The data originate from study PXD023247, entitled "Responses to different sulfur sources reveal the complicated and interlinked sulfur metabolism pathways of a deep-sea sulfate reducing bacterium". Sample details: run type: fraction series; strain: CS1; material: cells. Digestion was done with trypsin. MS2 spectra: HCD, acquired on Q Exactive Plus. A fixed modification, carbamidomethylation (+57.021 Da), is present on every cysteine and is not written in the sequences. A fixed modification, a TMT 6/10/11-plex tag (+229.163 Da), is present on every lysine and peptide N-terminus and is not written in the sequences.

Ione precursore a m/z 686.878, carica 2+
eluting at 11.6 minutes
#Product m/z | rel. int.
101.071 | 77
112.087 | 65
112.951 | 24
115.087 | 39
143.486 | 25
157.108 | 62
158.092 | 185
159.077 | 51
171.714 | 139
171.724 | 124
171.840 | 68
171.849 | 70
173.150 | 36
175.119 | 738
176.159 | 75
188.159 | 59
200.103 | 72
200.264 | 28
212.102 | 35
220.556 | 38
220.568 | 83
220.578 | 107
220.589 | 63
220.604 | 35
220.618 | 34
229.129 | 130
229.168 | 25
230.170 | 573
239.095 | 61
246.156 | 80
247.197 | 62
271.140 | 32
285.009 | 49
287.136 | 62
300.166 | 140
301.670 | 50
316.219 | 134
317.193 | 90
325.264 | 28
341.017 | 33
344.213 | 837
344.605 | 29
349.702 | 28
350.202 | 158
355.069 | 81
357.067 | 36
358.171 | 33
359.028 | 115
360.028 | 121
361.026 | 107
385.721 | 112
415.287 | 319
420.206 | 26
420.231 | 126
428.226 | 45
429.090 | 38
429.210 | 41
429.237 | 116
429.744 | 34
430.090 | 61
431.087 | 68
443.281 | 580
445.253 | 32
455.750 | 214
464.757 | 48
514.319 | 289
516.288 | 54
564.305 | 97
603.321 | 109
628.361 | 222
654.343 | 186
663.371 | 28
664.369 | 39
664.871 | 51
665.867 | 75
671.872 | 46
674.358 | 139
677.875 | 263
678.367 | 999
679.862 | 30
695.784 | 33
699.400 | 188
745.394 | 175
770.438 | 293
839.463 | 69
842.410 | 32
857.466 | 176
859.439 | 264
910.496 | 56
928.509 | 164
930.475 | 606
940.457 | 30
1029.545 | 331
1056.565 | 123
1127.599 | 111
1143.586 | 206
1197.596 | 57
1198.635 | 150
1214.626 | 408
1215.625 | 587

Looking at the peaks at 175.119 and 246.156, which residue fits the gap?
The peaks are 71.037 apart, matching alanine (A) with residue mass 71.037.

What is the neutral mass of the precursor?
1371.741 Da, calculated as (m/z − 1.00728) × 2.

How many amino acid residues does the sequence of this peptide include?
Peptide length = 12 residues.

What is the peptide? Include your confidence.
NVANAASAQAAR
Confidence in the match: 0.99

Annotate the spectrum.
678.367: precursor-NH3++, 344.213: b1+, 175.119: y1+, 930.475: y10+, 443.281: b2+, 230.170: tag ion, 1029.545: y11+, 415.287: a2+, 770.438: b6+, 514.319: b3+, 859.439: y9+, 677.875: precursor-H2O++, 628.361: b4+, 699.400: b5+, 158.092: y1-NH3+, 857.466: b7+, 745.394: y8+, 928.509: b8+, 1198.635: b11+, 300.166: y3-NH3+, 674.358: y7+, 316.219: a1+, 229.129: y2-NH3+, 1056.565: b9+, 1127.599: b10+, 603.321: y6+, 317.193: y3+, 246.156: y2+, 101.071: imm(Q), 200.103: int AQ, 839.463: b7-H2O+, 112.087: imm(R-NH3), 157.108: y1-H2O+, 287.136: int SAQ, 910.496: b8-H2O+, 516.288: y5+, 159.077: int AS, 428.226: y4-NH3+, 358.171: int ASAQ, 445.253: y4+, 842.410: y9-NH3+, 271.140: int AQA

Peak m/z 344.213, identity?
The peak at m/z 344.213 belongs to b1+, i.e. the first residue (N), charge 1+.

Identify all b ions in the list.
b1, b2, b3, b4, b5, b6, b7, b8, b9, b10 and b11.

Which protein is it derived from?
Rubrerythrin (E8L03_07160, A0ABX6NIU7), residues 26 to 37; number of other genes with the same peptide: 1.